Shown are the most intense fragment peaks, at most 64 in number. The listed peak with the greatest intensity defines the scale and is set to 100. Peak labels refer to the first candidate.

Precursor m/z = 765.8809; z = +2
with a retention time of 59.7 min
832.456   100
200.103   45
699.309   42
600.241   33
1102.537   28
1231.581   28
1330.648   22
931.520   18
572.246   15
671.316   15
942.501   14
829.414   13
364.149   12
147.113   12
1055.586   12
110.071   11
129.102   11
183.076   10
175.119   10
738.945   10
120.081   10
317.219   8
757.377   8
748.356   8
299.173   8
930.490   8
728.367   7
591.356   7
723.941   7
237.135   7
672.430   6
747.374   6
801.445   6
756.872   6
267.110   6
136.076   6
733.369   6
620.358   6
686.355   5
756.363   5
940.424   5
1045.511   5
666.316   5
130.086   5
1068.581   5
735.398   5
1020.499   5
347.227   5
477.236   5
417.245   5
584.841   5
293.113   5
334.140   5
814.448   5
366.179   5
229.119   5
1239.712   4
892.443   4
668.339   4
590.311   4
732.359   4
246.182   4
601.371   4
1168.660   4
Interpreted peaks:
mz,ion
147.113,y1
246.182,y2
347.227,y3
591.356,y5
735.398,y7
832.456,y8
931.520,y9
1068.581,y10
334.140,b3
600.241,b5
699.309,b6
940.424,b9
129.102,y1-H2O
130.086,y1-NH3
814.448,y8-H2O
590.311,y11-H2O++
572.246,a5
671.316,a6
756.872,p-H2O++
757.377,p-NH3++
237.135,int. HV
267.110,int. EH
366.179,int. EHV
110.071,immonium H
120.081,immonium F
Best hit: FADEHVPGSPFTVK
ID confidence: secure
Modifications: none
Bond coverage: 9 of 13
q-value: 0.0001
Neutral mass: 1529.747 Da
Order not shown by the fragments: F1-D3, G8-S9, P10-F11

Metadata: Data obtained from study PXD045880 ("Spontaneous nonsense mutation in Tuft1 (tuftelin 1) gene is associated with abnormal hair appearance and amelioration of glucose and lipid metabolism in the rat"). Biological source: Rattus norvegicus. The proteins underwent trypsin digestion. Instrument used: Orbitrap Exploris 480. Fragmentation used: HCD.